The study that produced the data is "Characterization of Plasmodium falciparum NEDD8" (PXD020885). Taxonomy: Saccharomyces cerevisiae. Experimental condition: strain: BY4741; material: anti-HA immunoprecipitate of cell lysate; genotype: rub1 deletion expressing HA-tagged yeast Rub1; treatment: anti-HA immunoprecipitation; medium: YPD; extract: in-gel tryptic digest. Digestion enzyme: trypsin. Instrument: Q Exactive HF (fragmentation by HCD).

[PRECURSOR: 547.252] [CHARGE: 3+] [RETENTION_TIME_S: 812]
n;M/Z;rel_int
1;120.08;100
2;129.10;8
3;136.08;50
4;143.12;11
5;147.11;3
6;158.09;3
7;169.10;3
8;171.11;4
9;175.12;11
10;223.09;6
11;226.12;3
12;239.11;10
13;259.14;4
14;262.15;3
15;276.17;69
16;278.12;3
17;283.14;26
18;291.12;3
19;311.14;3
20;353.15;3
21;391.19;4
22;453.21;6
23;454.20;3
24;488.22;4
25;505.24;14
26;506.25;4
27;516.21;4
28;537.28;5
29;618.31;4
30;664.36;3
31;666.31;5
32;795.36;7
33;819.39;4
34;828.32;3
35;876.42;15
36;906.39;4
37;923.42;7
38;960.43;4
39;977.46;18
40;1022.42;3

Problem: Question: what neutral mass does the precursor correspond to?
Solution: 1638.734 Da [(m/z − 1.00728) × 3].

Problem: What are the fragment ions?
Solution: 175.12 = y1 | 276.17 = y2 | 391.19 = y3 | 505.24 = y4 | 618.31 = y5 | 819.39 = y7 | 876.42 = y8 | 977.46 = y9 | 311.14 = b2 | 1022.42 = b9 | 158.09 = y1-NH3 | 259.14 = y2-NH3 | 960.43 = y9-NH3 | 283.14 = a2 | 239.11 = int TH | 278.12 = int YN | 353.15 = int NTH | 454.20 = int NTHT | 120.08 = imm F | 136.08 = imm Y

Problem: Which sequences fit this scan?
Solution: FYNTHTGSNINDTR
ID confidence: high

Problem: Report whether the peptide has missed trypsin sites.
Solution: None were missed.

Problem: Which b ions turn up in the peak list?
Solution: b2 and b9.

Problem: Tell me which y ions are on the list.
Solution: y1, y2, y3, y4, y5, y7, y8 and y9.

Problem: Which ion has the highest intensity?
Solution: m/z 120.08 is due to imm F, that is, the immonium ion of phenylalanine.